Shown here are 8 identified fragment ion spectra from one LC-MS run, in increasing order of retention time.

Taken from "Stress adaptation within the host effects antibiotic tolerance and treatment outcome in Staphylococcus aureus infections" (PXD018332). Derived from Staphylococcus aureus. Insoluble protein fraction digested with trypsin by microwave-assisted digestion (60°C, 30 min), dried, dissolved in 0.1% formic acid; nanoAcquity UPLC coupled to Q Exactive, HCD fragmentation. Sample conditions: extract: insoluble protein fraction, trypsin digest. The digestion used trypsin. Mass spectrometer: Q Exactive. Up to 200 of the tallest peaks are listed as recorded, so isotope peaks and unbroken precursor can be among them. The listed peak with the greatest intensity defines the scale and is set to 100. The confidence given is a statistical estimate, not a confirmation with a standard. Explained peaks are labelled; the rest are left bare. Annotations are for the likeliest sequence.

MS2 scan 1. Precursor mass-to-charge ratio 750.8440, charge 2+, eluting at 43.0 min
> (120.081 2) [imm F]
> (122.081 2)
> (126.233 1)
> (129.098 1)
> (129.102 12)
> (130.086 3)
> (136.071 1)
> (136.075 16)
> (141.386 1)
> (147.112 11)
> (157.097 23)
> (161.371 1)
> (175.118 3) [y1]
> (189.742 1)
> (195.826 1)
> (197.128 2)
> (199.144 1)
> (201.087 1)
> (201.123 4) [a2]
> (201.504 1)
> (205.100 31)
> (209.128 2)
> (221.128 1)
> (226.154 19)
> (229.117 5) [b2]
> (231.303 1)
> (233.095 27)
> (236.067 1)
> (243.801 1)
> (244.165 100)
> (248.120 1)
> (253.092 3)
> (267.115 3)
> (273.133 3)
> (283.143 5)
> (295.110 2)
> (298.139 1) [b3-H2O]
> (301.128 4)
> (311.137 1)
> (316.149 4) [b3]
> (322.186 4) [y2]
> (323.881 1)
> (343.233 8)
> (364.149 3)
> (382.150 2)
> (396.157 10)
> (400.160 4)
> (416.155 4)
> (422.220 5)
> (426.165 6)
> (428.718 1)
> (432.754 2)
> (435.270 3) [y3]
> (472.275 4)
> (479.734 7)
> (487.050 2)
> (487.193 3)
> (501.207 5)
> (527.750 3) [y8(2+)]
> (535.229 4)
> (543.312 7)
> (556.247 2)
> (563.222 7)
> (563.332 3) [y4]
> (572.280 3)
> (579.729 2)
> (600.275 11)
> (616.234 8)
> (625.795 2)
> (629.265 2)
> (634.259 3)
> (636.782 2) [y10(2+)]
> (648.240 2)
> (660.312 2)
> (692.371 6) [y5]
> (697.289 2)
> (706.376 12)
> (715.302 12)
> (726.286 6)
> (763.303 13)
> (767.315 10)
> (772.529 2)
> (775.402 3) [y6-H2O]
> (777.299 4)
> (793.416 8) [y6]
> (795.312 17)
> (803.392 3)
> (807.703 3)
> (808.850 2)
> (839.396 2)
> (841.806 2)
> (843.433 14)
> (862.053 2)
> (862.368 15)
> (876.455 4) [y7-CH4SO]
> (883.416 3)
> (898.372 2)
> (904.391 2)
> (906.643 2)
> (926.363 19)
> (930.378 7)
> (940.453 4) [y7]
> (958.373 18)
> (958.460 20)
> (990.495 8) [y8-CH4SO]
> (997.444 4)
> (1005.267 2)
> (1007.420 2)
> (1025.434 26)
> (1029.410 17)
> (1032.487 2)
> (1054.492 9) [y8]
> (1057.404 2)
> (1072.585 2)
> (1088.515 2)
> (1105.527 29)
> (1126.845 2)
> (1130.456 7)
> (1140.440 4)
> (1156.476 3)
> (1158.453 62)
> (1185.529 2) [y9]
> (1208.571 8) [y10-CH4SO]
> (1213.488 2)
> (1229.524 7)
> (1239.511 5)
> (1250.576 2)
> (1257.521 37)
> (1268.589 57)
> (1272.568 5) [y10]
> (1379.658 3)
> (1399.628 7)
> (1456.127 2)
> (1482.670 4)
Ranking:
1) VESMNM[Oxidation]TEQIFR - good
Modified residues: oxidation on M6; Formula: C62H101N17O22S2; Precursor mass error: -0.9 ppm; Matched intensity: 9%; Bonds covered: 10 of 11; Protein: Transcription termination/antitermination protein NusG (nusG, P0A095); Organism: Staphylococcus aureus

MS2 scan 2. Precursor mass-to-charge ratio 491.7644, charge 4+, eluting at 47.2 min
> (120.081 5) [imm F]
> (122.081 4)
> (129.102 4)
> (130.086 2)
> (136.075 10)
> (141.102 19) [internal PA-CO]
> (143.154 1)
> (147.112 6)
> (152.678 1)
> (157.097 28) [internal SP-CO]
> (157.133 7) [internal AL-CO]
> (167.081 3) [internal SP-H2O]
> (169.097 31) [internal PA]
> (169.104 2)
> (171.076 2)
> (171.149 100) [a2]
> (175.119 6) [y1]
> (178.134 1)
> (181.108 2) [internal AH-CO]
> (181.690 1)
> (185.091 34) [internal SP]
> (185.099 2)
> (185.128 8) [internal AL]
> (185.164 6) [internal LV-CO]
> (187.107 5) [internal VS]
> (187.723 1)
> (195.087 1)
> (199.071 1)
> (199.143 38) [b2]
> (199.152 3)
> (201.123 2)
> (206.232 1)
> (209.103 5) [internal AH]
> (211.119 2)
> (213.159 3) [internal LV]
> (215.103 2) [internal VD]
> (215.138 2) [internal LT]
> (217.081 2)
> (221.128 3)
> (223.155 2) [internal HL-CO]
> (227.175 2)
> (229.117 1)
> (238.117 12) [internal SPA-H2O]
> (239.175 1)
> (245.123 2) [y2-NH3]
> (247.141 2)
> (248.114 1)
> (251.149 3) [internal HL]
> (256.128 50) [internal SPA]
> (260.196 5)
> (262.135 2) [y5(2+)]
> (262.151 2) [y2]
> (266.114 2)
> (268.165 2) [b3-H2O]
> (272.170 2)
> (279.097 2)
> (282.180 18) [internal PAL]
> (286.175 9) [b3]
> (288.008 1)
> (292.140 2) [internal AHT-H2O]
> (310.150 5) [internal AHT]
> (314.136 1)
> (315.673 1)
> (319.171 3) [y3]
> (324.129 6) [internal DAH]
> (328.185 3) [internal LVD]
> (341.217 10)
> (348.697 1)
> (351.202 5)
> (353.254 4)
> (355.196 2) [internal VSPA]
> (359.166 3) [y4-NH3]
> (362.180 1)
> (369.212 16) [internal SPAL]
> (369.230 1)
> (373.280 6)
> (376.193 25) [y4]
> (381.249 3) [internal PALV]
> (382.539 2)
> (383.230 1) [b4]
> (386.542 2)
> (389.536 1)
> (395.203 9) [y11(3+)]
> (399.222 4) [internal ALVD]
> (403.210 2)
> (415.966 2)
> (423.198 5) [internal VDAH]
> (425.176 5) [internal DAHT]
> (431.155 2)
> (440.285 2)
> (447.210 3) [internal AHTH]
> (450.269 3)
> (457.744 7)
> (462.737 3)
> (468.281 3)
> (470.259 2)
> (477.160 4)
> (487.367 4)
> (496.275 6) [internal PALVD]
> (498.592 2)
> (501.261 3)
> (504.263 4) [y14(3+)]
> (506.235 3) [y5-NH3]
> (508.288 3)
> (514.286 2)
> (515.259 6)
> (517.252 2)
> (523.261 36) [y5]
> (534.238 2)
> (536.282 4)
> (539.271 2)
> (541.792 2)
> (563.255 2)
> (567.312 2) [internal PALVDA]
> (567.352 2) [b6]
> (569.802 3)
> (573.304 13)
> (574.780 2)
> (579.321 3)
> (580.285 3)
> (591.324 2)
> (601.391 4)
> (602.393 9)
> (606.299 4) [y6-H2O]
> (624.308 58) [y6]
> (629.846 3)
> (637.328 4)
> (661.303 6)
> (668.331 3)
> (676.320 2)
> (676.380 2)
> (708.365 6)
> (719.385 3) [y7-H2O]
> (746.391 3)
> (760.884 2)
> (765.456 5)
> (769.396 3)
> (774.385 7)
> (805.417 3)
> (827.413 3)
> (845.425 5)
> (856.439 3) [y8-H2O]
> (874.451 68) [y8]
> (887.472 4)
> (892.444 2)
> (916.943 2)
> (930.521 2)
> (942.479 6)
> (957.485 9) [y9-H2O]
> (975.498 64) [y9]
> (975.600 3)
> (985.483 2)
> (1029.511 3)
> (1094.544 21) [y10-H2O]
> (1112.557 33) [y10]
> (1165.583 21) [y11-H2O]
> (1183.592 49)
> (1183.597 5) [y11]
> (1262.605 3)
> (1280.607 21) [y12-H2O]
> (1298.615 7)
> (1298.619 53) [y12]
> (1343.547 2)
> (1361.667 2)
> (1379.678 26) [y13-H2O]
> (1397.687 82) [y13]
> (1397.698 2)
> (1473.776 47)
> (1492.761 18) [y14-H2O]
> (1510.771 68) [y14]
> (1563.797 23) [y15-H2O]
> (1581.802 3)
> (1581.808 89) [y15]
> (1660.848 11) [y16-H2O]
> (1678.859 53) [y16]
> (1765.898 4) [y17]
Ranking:
1) VVSPALVDAHTHLTFGGSR - firm
Modified residues: none; Formula: C87H138N26O26; Precursor mass error: +0.5 ppm; Matched intensity: 76%; Bonds covered: 16 of 18; Protein: Imidazolonepropionase (hutI, P64417); Organism: Staphylococcus aureus

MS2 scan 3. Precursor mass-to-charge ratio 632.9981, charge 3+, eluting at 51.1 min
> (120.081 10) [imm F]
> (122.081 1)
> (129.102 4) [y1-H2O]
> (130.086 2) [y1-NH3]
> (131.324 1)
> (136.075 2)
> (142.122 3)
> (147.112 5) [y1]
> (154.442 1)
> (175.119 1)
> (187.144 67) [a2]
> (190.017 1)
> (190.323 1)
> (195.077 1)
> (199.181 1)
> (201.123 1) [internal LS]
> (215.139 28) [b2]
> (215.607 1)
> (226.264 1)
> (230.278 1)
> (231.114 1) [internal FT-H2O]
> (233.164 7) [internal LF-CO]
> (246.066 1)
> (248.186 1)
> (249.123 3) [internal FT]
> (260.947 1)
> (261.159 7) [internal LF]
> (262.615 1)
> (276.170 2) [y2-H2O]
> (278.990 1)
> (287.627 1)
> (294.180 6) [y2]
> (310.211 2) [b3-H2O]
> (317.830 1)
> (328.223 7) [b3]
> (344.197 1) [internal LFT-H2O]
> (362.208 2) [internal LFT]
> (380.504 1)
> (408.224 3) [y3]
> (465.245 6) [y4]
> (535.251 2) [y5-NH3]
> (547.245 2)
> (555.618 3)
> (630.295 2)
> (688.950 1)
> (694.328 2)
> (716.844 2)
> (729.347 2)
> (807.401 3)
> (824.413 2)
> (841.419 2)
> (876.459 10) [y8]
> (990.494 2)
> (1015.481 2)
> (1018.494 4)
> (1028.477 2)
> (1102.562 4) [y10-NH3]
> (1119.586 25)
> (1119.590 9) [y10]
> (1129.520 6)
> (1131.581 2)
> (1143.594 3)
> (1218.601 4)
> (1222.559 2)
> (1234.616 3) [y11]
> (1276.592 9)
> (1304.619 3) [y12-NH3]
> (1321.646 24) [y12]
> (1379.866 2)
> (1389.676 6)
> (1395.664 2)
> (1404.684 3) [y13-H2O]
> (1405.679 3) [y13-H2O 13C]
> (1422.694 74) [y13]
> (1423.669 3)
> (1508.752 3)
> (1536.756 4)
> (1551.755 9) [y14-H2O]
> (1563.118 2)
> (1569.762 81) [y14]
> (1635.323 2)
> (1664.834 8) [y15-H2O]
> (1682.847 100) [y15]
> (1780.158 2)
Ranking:
1) TILFTSDSRPNLSGNFK - firm
Modified residues: none; Formula: C84H133N23O27; Precursor mass error: -0.9 ppm; Matched intensity: 79%; Bonds covered: 11 of 16

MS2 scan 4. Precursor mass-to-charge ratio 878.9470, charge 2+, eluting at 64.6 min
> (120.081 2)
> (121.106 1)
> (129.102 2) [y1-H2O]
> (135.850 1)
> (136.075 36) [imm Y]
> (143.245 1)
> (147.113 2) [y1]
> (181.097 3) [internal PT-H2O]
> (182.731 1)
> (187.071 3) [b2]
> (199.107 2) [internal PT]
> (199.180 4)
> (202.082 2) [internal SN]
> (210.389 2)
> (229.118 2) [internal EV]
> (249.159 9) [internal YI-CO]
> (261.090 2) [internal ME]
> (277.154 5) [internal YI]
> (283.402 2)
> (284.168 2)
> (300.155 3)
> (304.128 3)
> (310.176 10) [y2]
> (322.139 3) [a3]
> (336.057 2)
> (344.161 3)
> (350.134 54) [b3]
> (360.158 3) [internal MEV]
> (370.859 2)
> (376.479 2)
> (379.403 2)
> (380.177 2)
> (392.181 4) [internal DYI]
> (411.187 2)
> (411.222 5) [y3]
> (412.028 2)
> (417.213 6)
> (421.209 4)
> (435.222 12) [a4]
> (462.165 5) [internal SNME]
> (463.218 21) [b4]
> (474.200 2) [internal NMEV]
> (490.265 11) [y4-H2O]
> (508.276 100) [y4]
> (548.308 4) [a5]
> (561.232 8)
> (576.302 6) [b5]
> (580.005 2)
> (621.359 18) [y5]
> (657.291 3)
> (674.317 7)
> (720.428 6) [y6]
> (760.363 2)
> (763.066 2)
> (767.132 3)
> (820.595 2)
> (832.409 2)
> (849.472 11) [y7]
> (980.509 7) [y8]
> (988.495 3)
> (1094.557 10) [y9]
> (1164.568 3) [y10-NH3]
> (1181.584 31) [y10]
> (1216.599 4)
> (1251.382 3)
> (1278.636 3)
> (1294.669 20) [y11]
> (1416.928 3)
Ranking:
1) ADYIISNMEVIPTYK - firm
Modified residues: none; Formula: C80H125N17O25S; Precursor mass error: +2.3 ppm; Matched intensity: 81%; Bonds covered: 13 of 14; Protein: 4,4'-diaponeurosporene oxygenase (crtP, Q99R73); Organism: Staphylococcus aureus

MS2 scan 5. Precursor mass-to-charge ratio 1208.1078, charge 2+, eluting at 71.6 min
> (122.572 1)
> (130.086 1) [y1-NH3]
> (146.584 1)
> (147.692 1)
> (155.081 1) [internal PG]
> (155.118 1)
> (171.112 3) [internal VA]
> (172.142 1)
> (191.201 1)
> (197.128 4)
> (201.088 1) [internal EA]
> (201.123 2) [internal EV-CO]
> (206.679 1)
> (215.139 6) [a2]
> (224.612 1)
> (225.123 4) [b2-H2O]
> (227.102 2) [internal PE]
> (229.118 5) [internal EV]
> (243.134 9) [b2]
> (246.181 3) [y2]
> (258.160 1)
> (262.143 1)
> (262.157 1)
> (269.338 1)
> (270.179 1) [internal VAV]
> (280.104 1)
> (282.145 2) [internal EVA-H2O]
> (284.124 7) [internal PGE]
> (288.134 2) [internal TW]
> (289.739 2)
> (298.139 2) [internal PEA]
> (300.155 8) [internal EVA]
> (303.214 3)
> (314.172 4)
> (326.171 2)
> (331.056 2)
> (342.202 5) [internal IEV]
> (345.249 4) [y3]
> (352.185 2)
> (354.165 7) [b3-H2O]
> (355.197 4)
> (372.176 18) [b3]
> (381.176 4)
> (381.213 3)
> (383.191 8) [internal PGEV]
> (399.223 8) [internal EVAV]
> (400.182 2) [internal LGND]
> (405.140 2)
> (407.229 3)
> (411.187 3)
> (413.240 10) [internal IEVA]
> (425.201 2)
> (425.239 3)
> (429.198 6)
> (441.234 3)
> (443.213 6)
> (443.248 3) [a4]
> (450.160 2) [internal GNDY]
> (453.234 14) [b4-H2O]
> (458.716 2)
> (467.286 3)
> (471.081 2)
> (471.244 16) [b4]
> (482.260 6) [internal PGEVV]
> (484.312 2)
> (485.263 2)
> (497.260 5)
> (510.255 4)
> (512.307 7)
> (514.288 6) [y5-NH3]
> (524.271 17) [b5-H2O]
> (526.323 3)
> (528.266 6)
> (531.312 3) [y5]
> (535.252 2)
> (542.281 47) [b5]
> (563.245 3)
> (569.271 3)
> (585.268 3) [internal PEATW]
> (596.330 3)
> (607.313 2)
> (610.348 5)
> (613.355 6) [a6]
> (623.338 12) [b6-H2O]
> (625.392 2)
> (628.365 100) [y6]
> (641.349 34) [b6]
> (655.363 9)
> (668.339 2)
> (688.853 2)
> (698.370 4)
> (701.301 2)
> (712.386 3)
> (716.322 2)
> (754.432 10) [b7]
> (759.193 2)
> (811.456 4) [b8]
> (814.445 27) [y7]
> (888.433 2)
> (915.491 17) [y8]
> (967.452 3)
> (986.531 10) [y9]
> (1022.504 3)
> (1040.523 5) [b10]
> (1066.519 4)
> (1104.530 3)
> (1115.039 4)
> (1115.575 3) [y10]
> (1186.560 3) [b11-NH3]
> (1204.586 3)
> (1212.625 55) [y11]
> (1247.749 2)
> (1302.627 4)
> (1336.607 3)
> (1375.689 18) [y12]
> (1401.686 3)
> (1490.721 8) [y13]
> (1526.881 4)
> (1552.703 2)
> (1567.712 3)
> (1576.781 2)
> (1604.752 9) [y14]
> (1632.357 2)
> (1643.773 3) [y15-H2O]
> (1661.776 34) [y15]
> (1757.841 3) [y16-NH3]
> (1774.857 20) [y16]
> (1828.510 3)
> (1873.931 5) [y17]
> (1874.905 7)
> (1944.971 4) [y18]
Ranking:
1) EIEVAVLGNDYPEATWPGEVVK - firm
Modified residues: none; Formula: C110H167N25O36; Precursor mass error: +0.2 ppm; Matched intensity: 75%; Bonds covered: 18 of 21; Protein: D-alanine--D-alanine ligase (ddl, P63891); Organism: Staphylococcus aureus

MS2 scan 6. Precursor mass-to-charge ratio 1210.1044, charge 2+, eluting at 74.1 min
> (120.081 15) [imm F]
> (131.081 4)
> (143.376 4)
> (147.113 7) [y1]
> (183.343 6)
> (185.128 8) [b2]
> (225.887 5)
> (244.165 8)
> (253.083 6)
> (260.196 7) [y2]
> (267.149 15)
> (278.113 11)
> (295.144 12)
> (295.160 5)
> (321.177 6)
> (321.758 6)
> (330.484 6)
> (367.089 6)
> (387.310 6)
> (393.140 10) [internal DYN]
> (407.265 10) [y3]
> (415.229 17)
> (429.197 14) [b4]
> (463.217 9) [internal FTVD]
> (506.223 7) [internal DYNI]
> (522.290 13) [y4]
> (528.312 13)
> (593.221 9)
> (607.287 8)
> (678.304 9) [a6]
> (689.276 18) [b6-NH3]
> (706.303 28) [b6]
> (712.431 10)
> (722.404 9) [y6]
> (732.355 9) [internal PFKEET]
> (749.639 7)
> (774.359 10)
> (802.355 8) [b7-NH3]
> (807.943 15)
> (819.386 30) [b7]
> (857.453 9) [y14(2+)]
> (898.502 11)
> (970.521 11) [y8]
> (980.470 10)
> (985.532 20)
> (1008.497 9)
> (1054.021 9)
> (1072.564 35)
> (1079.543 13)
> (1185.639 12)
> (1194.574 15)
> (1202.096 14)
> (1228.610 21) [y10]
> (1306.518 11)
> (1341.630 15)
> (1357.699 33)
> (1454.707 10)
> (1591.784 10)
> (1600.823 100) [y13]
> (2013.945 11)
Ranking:
1) IAEDYNIPFKEETFTVDFLK - firm
Modified residues: none; Formula: C114H167N23O35; Precursor mass error: -2.2 ppm; Matched intensity: 45%; Bonds covered: 11 of 19; Protein: D-alanine aminotransferase (dat, P63511); Organism: Staphylococcus aureus

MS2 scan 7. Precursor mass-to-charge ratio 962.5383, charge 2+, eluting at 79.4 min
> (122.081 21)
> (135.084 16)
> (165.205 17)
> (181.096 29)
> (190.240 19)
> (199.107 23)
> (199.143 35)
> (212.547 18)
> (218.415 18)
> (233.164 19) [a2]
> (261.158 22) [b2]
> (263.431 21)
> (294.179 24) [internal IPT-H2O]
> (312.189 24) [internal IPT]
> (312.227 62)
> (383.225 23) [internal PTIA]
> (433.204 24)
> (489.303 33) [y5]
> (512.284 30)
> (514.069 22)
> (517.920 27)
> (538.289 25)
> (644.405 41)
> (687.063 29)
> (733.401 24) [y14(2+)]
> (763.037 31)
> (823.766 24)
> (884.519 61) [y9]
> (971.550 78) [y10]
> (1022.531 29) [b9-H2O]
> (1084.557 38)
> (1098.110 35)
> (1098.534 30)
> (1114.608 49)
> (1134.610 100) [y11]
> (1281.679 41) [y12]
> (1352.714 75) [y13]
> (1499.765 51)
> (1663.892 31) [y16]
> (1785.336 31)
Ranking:
1) FIPTIAFYSPNALGAITK - good
Modified residues: none; Formula: C93H142N20O24; Precursor mass error: +6.0 ppm; Matched intensity: 43%; Bonds covered: 8 of 17; Protein: Probable molybdenum cofactor guanylyltransferase (mobA, P65404); Organism: Staphylococcus aureus

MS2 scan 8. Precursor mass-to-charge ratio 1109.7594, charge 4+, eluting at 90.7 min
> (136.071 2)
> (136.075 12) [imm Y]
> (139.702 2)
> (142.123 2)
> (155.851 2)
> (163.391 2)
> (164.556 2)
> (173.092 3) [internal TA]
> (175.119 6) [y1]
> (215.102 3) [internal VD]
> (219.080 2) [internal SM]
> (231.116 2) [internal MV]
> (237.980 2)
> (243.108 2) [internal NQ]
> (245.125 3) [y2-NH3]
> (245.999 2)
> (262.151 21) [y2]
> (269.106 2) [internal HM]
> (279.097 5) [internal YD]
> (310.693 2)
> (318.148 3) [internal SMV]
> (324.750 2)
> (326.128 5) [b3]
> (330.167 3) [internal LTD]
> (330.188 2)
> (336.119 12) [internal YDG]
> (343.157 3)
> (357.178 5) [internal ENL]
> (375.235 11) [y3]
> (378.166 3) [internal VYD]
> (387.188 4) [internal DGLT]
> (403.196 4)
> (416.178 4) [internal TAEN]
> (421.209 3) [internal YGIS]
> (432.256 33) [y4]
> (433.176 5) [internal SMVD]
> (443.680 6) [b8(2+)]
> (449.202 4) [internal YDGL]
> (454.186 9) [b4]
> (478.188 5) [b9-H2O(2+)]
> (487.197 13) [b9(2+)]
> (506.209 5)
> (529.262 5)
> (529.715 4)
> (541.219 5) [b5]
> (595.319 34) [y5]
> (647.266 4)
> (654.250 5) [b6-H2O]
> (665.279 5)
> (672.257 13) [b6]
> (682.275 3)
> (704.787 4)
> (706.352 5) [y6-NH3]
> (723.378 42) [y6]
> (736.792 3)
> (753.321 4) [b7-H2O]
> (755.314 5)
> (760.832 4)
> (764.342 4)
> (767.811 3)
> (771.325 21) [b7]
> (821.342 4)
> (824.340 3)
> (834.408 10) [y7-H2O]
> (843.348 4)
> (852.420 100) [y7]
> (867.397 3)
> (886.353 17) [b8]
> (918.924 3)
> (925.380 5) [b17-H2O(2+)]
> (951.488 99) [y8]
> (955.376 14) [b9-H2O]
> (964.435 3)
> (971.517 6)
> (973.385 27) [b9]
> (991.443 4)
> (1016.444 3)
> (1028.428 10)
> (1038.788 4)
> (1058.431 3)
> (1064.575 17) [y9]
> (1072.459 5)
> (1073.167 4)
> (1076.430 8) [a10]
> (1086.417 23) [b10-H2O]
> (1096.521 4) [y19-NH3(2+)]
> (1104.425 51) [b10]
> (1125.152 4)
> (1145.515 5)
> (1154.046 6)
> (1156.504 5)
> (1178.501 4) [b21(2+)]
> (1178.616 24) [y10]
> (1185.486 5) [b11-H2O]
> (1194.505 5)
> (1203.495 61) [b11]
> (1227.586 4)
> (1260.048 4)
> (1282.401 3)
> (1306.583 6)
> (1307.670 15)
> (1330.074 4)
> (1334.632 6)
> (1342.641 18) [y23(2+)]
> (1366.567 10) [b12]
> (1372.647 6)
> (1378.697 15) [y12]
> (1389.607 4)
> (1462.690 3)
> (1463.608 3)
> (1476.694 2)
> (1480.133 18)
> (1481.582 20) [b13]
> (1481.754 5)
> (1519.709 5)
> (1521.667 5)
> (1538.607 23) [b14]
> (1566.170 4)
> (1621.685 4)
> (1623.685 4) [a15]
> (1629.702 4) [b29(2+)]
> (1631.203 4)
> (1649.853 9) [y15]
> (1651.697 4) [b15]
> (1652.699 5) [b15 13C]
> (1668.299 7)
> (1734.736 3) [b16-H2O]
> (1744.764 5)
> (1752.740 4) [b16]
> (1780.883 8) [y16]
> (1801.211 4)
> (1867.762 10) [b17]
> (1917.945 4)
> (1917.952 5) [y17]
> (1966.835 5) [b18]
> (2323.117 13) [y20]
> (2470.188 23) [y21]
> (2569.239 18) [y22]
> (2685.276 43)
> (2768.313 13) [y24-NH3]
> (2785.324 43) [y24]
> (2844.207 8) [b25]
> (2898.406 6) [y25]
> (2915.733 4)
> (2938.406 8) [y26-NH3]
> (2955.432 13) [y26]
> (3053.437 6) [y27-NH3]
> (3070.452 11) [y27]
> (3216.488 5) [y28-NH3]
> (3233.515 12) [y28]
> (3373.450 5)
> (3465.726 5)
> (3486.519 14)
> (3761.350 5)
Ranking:
1) MGHQSMVDSMVYDGLTDVFNQYHMGITAENLVEQYGISR - firm
Modified residues: none; Formula: C191H291N51O63S4; Precursor mass error: +1.5 ppm; Matched intensity: 76%; Bonds covered: 33 of 38; Protein: Probable acetyl-CoA acyltransferase (SAV0354, Q99WM3); Organism: Staphylococcus aureus